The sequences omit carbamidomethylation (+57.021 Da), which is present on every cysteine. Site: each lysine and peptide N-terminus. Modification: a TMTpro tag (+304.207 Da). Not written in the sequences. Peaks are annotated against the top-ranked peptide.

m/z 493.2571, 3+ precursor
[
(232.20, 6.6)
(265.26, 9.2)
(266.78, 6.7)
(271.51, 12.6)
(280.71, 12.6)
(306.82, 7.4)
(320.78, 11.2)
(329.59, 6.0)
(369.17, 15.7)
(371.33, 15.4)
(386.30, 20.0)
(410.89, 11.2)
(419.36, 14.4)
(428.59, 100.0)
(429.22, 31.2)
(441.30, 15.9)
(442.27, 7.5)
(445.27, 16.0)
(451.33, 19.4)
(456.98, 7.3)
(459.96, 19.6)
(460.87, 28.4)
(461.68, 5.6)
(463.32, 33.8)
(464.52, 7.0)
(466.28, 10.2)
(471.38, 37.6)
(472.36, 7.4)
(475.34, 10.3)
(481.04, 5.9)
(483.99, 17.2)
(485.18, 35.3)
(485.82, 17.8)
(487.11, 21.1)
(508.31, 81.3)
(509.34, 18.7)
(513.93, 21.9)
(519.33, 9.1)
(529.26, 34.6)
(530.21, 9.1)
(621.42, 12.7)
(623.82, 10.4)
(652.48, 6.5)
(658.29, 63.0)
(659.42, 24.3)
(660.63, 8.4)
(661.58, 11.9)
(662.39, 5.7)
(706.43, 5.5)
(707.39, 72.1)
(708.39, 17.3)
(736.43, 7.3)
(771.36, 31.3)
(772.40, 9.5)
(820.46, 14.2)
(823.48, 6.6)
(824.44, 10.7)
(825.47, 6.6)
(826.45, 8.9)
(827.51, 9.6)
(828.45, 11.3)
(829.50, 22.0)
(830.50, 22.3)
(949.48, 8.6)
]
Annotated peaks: 508.31 y8++, 707.39 b4, 658.29 y5, 529.26 y4, 463.32 b2, 771.36 y6, 659.42 y5 13C, 386.30 y6++, 459.96 y7++, 708.39 b4 13C, 445.27 b2-H2O, 369.17 y3, 820.46 b5, 320.78 y5-H2O++, 410.89 b5++, 623.82 b8++, 475.34 b6++, 466.28 b6-H2O++, 772.40 y6 13C, 265.26 y4++, 530.21 y4 13C, 949.48 b6, 306.82 y7+++, 232.20 y2, 652.48 b9++, 329.59 y5++
Peptide call: SAPFIECHGR (0.65); ASPFLECHGR (0.25)
More than one sequence is compatible with the scan.
Observed mass: 1476.749 Da

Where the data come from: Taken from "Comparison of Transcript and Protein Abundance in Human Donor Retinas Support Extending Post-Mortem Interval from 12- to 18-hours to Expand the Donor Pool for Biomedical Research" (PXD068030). The biological material was derived from Homo sapiens. Sample details: material: retina (macular punch inferior to fovea); mixed in multiplex: post-mortem interval 12 h and 18 h, 7 donors; fraction: high pH fraction 22% acetonitrile. Protease used: trypsin. For these measurements the instrument was Orbitrap Eclipse and fragmentation was done by CID. Fragment masses are of low resolution, good to about 0.5 m/z.